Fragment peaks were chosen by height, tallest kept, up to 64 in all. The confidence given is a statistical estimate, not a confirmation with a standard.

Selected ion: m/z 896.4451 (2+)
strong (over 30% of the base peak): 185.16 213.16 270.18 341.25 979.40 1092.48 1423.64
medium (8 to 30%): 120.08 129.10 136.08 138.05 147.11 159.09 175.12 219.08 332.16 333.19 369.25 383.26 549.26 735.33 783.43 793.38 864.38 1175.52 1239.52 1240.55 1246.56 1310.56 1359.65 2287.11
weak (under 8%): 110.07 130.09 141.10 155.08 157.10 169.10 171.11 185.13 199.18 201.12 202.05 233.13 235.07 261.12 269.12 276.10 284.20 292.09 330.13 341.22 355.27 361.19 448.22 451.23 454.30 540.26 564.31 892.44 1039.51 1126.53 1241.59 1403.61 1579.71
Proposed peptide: VLGVLAM[Oxidation]IDEGETDWK [99%]
PTMs: oxidation on M7; Intensity explained: 75%; Source protein: inorganic diphosphatase (ppa1b, Q568N9); Location: 141-156; Taxon: Danio rerio; Precursor neutral mass: 1790.876 Da
Ion assignments: 147.11 [y1], 333.19 [y2], 448.22 [y3], 549.26 [y4], 735.33 [y6], 864.38 [y7], 979.40 [y8], 1092.48 [y9], 1239.52 [y10], 1310.56 [y11], 1423.64 [y12], 1579.71 [y14], 213.16 [b2], 270.18 [b3], 369.25 [b4], 129.10 [y1-H2O], 130.09 [y1-NH3], 1175.52 [y10-CH4SO], 1246.56 [y11-CH4SO], 1359.65 [y12-CH4SO], 185.16 [a2], 341.25 [a4], 157.10 [GV internal], 171.11 [LG internal], 185.13 [LA internal], 219.08 [AM[Oxidation] internal], 233.13 [M[Oxidation]I-CO internal], 261.12 [M[Oxidation]I internal], 284.20 [VLA internal], 332.16 [LAM[Oxidation] internal], 341.22 [GVLA internal], 383.26 [LGVL internal], 159.09 [immonium W]

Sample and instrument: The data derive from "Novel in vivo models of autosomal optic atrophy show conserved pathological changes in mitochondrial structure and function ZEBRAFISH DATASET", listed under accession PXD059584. In terms of species, the sample is from Danio rerio. Sample details: material: larval heads. Proteins were digested with trypsin. The experiment used Q Exactive as its mass spectrometer. Multiply charged fragments may be listed at their singly charged m/z, since the data were charge-deconvoluted.